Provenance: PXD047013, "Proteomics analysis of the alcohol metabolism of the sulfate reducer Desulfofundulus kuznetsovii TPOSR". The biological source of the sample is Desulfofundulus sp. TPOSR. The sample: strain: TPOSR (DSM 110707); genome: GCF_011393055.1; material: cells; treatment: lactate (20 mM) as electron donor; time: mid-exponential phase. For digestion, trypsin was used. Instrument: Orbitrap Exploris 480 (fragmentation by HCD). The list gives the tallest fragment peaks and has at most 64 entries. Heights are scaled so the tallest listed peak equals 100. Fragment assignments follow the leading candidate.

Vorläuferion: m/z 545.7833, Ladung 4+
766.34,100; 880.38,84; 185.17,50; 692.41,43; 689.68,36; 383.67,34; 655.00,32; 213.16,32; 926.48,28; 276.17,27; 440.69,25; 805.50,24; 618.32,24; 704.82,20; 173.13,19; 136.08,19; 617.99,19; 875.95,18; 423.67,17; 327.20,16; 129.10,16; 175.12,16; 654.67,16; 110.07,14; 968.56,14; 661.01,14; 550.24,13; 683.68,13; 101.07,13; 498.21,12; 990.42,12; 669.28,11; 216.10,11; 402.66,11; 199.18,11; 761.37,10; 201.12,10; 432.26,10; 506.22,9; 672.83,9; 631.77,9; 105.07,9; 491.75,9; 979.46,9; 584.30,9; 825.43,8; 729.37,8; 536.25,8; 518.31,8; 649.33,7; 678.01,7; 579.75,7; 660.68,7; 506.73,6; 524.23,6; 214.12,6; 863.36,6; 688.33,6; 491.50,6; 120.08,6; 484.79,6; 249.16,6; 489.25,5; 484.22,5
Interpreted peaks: 175.12 = y1 +R, 432.26 = y3 +KE, 692.41 = y5 +FL, 805.50 = y6 +I, 968.56 = y7 +Y, 484.79 = y7^2, 825.43 = y13^2, 875.95 = y14^2 +T, 584.30 = y14^3, 926.48 = y15^2 +T, 617.99 = y15^3, 660.68 = y16^3 +Q, 689.68 = y17^3 +S, 201.12 = b2 +LS, 618.32 = b6, 688.33 = b12^2, 173.13 = a2, 101.07 = imm Q, 110.07 = imm H, 120.08 = imm F, 136.08 = imm Y, 661.01 = y16^3+i
Candidate sequences: {"LSQTTSGRDEHYIFLKER": "high, 99%"}
Chemical formula: C95H150N28O31
Error: +0.9 ppm
Intensity explained: 34%
Bond coverage: 11 of 17
Source protein: Uncharacterized protein YPO0396 (SAMN02745219_02383, A0A1M6INZ1)
Location: 674-691
Order not fixed by the main ion series: G7-H11, F14-L15, K16-E17
Probable co-eluting peptide: LVNPYDDTR/2 at m/z 546.77, with 213.16 = b2, 276.17 = y2, 327.20 = b3, 669.28 = y5, 766.34 = y6, 880.38 = y7, 979.46 = y8